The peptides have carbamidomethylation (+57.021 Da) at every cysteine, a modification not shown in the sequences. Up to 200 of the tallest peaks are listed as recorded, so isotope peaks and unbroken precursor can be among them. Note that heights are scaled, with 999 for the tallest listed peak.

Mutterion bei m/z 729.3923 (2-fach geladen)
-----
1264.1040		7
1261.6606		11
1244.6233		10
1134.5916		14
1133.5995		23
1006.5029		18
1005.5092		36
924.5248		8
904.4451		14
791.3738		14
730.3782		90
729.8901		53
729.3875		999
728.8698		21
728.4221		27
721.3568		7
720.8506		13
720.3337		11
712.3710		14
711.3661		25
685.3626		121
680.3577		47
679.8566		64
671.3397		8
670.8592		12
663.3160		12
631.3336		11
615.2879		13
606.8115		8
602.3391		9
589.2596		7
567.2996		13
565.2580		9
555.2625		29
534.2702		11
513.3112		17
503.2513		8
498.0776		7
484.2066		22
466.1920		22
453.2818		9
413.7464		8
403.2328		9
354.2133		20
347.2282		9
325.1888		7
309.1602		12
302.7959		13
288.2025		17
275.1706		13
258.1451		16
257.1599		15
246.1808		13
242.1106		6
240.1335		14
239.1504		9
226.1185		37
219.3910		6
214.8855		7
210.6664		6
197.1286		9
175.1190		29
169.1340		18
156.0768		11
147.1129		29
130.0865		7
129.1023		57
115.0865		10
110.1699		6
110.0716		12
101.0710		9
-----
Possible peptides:
- VPQKTIQEMQQK (prob. 99%)
Mods: none | Calculated monoisotopic mass: 1456.7708 Da | Matched intensity: 23% | Bond coverage: 11 of 11 | Taxon: Mus musculus | Neutral mass: 1456.770 Da
Labelled peaks: y11(2+) 679.8566 | y1-18 129.1023 | y11(2+) M+1 680.3577 | y8 1005.5092 | y1 147.1129 | y9 1133.5995 | int. PQK 354.2133 | a2 169.1340 | y2-17 258.1451 | y2-18 257.1599 | y7 904.4451 | y6 791.3738 | y9(2+) 567.2996 | y2 275.1706 | y5 663.3160 | y11-18(2+) 670.8592 | y10 1261.6606 | y4 534.2702 | y10(2+) 631.3336 | y10-17 1244.6233 | imm. Q 101.0710 | b4 453.2818 | y3 403.2328 | b2 197.1286 | b8 924.5248 | y8(2+) 503.2513 | y11-17(2+) 671.3397 | y1-17 130.0865 | b3 325.1888

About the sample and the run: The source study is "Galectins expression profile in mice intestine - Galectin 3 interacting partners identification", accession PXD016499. The sample derives from Mus musculus. Recorded for this sample: strain: C57BL/6; material: jejunum enterocytes. Cleaved with trypsin. Fragmentation by HCD.